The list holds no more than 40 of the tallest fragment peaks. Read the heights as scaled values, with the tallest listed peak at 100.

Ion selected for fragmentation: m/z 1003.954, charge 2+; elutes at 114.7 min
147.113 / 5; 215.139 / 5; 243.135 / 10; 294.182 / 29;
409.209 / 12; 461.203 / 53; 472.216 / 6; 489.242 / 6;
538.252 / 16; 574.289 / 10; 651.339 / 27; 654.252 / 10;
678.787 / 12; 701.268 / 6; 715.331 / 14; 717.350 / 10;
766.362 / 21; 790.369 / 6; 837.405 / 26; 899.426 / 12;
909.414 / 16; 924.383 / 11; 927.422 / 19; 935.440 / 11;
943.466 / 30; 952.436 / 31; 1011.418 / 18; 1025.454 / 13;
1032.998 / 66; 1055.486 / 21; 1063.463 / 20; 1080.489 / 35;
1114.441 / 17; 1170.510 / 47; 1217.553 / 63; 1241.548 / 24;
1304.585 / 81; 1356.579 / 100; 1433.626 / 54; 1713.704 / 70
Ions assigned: 147.113: y1 | 294.182: y2 | 409.209: y3 | 538.252: y4 | 651.339: y5 | 766.362: y6 | 837.405: y7 | 952.436: y8 | 1080.489: y9 | 1217.553: y10 | 1304.585: y11 | 1433.626: y12 | 243.135: b2 | 461.203: b3 | 574.289: b4 | 790.369: b6 | 927.422: b7 | 1055.486: b8 | 1170.510: b9 | 1241.548: b10 | 1356.579: b11 | 678.787: b11^2 | 1063.463: y9-NH3 | 909.414: b7-H2O | 215.139: a2 | 899.426: a7
Proposed peptide: IEW(+31.99)LESHQDADIEDFK
Chance of being right: 0.90
Modified residues: dioxidation on W3
Molecular formula: C88H127N21O33
Share of listed intensity explained: 72%
Cleavages seen: 14 of 15
Source protein: Endoplasmic reticulum chaperone BiP (HSPA5, P11021)
Protein positions: 602-617
Organism: Homo sapiens
Order not shown by the fragments: I1-E2

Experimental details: The study covers Homo sapiens and Toxoplasma gondii RH. Sample conditions: strain: RH AP2XII-1 mAID / AP2XI-2 mAID; material: infected human foreskin fibroblast cells; genotype: AP2XII-1 and AP2XI-2 conditional double knockdown (auxin-inducible degron); treatment: indole-3-acetic acid (AP2 depletion); time: 48 h; medium: DMEM with 10% fetal bovine serum. Digestion protease: trypsin. Instrument used: Q Exactive HF.